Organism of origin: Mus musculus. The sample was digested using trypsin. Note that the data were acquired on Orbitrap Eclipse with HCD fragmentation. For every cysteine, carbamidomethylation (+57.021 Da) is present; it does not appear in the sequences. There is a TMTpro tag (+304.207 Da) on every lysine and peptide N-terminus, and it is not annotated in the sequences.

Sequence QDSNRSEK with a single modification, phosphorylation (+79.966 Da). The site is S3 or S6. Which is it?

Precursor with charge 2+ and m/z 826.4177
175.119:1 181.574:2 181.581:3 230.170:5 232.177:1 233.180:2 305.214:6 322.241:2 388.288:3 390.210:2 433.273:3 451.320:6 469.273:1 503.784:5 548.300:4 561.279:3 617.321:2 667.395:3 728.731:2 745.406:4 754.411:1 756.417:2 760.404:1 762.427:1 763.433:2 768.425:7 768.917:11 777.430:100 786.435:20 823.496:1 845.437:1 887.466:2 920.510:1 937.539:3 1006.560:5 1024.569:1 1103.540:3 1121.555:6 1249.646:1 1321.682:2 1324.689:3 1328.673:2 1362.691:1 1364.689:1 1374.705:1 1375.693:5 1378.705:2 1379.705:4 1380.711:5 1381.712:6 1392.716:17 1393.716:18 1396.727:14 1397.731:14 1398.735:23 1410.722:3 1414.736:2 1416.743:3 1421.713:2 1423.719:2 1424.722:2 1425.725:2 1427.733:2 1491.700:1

The modification is placed on S3, which gives QDS(+79.97)NRSEK. Putting the modification on S3 matches y5^2+ at 469.273, y3 at 667.395 and y5 at 937.539; putting it on S6 does not.

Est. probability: 99%
Fragment ions: whole tag 305.214, b1 433.273, y1 451.320, y5^2+ 469.273, y6-H3PO4^2+ 503.784, b2 548.300, b3-H3PO4 617.321, y3 667.395, parent-H3PO4^2+ 777.430, y4 823.496, b5-H3PO4 887.466, y5-NH3 920.510, y5 937.539, y6-H3PO4 1006.560, b7-H3PO4 1103.540